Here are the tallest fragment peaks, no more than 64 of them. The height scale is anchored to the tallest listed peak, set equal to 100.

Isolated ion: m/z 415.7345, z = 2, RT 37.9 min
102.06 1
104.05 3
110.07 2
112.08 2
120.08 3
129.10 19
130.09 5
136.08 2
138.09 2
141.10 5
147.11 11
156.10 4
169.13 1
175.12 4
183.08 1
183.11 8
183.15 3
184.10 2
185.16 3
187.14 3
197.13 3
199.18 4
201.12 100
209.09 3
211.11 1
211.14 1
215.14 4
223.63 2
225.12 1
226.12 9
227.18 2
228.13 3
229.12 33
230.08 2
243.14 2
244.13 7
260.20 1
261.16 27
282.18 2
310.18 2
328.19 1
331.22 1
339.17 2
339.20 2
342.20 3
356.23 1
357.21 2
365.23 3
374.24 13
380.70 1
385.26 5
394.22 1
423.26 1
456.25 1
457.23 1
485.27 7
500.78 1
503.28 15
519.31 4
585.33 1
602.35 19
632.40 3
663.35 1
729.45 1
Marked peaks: 147.11 [y1+ +K], 261.16 [y2+ +N], 374.24 [y3+ +I], 503.28 [y4+ +E], 602.35 [y5+ +V], 229.12 [b2+ +DL], 328.19 [b3+ +V], 457.23 [b4+ +E], 129.10 [y1-H2O+], 130.09 [y1-NH3+], 243.14 [y2-H2O+], 244.13 [y2-NH3+], 357.21 [y3-NH3+], 485.27 [y4-H2O+], 585.33 [y5-NH3+], 211.11 [b2-H2O+], 310.18 [b3-H2O+], 201.12 [a2+], 228.13 [internal IN], 342.20 [internal LVE], 456.25 [internal VEIN], 102.06 [immonium E]
Rank 1: DLVEINK (98%)
PTMs: none | Precursor mass error: -0.1 ppm | Backbone bonds with an ion: 5 of 6 | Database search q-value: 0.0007 | Observed mass: 829.454 Da | Stretches of unproven order: D1-L2

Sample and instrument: In terms of species, the sample is from Drosophila melanogaster. The proteins underwent trypsin digestion. MS/MS on Q Exactive, fragmentation by HCD.